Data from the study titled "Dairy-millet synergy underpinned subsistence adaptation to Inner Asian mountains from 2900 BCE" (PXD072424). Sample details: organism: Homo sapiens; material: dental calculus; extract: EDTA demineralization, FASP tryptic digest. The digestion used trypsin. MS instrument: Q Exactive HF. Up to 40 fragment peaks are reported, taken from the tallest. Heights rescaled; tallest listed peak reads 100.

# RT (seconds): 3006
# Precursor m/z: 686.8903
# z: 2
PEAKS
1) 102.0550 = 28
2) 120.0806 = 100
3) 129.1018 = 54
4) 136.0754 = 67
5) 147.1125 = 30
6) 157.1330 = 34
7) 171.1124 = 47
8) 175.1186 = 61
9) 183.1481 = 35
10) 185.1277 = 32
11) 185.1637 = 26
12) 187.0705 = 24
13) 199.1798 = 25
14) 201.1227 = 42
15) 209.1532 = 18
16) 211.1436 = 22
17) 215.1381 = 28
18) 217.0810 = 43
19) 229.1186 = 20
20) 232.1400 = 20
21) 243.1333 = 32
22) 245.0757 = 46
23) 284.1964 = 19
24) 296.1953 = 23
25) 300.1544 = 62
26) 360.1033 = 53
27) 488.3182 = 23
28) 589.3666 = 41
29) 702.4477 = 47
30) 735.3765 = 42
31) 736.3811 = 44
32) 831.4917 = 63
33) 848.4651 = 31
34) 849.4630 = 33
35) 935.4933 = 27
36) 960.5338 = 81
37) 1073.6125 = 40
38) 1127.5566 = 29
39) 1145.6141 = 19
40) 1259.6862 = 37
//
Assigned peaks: imm. E 102.0550, b2 171.1124, y1 175.1186, b3 300.1544, y4 488.3182, y5 589.3666, y6 702.4477, y7 831.4917, y8 960.5338, y9 1073.6125, y11 1259.6862
Candidates:
- IGELEQ[Deamidated]LTIISR	99%
Modified residues: deamidation on Q6
Molecular formula: C60H105N15O21
Calculated mass: 1371.7609 Da
Bond coverage: 9 of 11
Stretches of unproven order: I9-S11